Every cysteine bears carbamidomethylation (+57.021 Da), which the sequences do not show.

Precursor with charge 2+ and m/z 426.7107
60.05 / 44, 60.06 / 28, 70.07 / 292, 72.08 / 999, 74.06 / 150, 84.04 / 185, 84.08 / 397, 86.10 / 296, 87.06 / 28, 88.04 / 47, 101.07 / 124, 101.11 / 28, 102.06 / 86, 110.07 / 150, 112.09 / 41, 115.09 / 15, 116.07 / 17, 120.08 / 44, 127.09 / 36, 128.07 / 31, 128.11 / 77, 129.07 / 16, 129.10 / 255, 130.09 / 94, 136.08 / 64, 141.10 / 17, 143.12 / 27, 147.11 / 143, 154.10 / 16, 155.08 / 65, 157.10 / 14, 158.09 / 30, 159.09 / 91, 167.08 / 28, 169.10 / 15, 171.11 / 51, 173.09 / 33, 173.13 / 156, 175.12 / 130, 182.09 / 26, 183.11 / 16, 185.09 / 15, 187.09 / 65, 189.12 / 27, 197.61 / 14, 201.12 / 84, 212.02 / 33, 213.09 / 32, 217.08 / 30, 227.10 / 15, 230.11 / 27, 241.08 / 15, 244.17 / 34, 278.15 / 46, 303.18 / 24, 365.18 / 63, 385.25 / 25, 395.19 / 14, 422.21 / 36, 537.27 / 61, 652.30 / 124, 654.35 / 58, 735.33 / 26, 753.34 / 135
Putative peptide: VTDTASMK 99%
PTMs: none
Calculated monoisotopic mass: 851.4059 Da
Precursor mass error: +1.1 ppm
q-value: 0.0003
Measured neutral mass: 851.407 Da
Order not fixed by the main ion series: T4-A5
Peak identities:
60.05 / 44 = immonium S, 60.06 / 28 = ?, 70.07 / 292 = ?, 72.08 / 999 = immonium V, 74.06 / 150 = immonium T, 84.04 / 185 = ?, 84.08 / 397 = immonium K-NH3, 86.10 / 296 = ?, 87.06 / 28 = ?, 88.04 / 47 = immonium D, 101.07 / 124 = ?, 101.11 / 28 = immonium K, 102.06 / 86 = ?, 110.07 / 150 = ?, 112.09 / 41 = ?, 115.09 / 15 = ?, 116.07 / 17 = ?, 120.08 / 44 = ?, 127.09 / 36 = ?, 128.07 / 31 = ?, 128.11 / 77 = ?, 129.07 / 16 = ?, 129.10 / 255 = y1-H2O, 130.09 / 94 = y1-NH3, 136.08 / 64 = ?, 141.10 / 17 = ?, 143.12 / 27 = ?, 147.11 / 143 = y1, 154.10 / 16 = ?, 155.08 / 65 = ?, 157.10 / 14 = ?, 158.09 / 30 = ?, 159.09 / 91 = ?, 167.08 / 28 = ?, 169.10 / 15 = ?, 171.11 / 51 = ?, 173.09 / 33 = ?, 173.13 / 156 = a2, 175.12 / 130 = ?, 182.09 / 26 = ?, 183.11 / 16 = b2-H2O, 185.09 / 15 = ?, 187.09 / 65 = ?, 189.12 / 27 = ?, 197.61 / 14 = ?, 201.12 / 84 = b2, 212.02 / 33 = ?, 213.09 / 32 = ?, 217.08 / 30 = ?, 227.10 / 15 = ?, 230.11 / 27 = ?, 241.08 / 15 = ?, 244.17 / 34 = ?, 278.15 / 46 = y2, 303.18 / 24 = ?, 365.18 / 63 = y3, 385.25 / 25 = ?, 395.19 / 14 = ?, 422.21 / 36 = ?, 537.27 / 61 = y5, 652.30 / 124 = y6, 654.35 / 58 = ?, 735.33 / 26 = y7-H2O, 753.34 / 135 = y7

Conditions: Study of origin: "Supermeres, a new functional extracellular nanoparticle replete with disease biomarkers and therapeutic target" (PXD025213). The sample material stems from Homo sapiens. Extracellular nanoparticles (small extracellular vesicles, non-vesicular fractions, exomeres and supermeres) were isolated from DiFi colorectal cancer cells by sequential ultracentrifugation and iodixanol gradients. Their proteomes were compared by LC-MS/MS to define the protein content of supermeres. Proteins were cut into peptides with trypsin. Acquisition: HCD on Q Exactive Plus.